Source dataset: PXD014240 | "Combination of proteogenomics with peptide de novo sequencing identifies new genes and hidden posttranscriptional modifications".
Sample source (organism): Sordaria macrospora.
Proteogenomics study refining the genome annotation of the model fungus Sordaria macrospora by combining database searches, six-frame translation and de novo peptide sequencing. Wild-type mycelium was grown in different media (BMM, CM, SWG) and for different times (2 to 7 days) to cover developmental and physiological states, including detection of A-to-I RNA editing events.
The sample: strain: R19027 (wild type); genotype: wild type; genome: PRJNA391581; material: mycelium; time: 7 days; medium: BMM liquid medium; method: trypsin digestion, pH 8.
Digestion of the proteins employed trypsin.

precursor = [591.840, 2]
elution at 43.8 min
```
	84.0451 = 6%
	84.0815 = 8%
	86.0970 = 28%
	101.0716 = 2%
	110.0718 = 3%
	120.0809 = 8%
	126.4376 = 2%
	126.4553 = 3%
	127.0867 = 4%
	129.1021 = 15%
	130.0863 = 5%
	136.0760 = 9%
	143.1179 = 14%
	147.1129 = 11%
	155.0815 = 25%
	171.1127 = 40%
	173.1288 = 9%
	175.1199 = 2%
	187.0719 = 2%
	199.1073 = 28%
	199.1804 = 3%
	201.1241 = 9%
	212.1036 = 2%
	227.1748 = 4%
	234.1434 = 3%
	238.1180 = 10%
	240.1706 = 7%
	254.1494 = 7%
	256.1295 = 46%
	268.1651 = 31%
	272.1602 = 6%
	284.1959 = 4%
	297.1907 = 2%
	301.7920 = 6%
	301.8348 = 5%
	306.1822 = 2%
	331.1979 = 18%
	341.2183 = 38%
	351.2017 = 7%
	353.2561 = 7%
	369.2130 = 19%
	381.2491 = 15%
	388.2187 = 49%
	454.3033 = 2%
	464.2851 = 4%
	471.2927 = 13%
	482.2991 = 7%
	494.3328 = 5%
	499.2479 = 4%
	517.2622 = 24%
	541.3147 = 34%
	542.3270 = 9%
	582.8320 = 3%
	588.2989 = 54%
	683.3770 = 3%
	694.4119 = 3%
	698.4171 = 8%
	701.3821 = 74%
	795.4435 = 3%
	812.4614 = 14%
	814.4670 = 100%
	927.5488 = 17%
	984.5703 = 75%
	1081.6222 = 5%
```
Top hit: TPGILLAEGPSK 99%
Modifications: none; Chemical formula: C53H91N13O17; Monoisotopic mass: 1181.6656 Da; Matched intensity: 83%; Cleavages seen: 11 of 11; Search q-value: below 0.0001; From protein: SKI2 protein (SMACR_06856, A0A8S8ZM36); Residues: 916-927; Species: Sordaria macrospora
Matched peaks: y8 at 814.4670, y10 at 984.5703, y7 at 701.3821, y6 at 588.2989, y4 at 388.2187, b3 at 256.1295, a2 at 171.1127, a4 at 341.2183, y11++ at 541.3147, internal PGI at 268.1651, immonium L/I at 86.0970, b2 at 199.1073, internal PG at 155.0815, y5 at 517.2622, b4 at 369.2130, y3 at 331.1979, y9 at 927.5488, y1-H2O at 129.1021, internal PGIL at 381.2491, y1 at 147.1129, b3-H2O at 238.1180, immonium K-NH3 at 84.0815, b5 at 482.2991, immonium E-H2O at 84.0451, y1-NH3 at 130.0863, y11 at 1081.6222, internal PGILL at 494.3328, internal PG-CO at 127.0867, y5-H2O at 499.2479, y9++ at 464.2851, internal GIL at 284.1959, internal IL at 227.1748, prec-H2O++ at 582.8320, internal IL-CO at 199.1804, y2 at 234.1434, y7-H2O at 683.3770, a5 at 454.3033, internal EG at 187.0719